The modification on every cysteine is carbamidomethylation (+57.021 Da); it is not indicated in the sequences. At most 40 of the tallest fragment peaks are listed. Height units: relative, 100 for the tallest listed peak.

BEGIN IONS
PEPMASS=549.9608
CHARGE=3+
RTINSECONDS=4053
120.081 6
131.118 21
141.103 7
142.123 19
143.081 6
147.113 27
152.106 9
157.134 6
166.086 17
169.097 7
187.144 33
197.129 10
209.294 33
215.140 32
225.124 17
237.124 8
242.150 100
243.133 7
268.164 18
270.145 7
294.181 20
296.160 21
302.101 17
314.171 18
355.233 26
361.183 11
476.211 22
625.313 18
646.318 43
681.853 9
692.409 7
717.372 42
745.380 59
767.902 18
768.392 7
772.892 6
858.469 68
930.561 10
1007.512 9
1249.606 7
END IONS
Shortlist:
#1 LTAINQAEDRELFK - very high
Mods: none
Calculated monoisotopic mass: 1646.8628 Da
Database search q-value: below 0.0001
Order not fixed by the main ion series: N5-Q6, A7-D9, R10-L12
Annotated peaks:
- 147.113: y1
- 294.181: y2
- 692.409: y5
- 1007.512: y8
- 1249.606: y10
- 625.313: y10 2+
- 681.853: y11 2+
- 717.372: y12 2+
- 767.902: y13 2+
- 215.140: b2
- 197.129: b2-H2O
- 268.164: b3-H2O
- 187.144: a2
- 120.081: Imm-F

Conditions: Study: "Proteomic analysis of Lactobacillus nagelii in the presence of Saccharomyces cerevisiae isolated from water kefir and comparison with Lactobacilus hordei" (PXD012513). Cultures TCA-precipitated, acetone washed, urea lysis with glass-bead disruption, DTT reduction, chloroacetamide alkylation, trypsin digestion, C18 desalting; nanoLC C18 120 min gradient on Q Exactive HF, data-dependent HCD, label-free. Proteins were digested with trypsin. Run on Q Exactive HF, fragmented with HCD.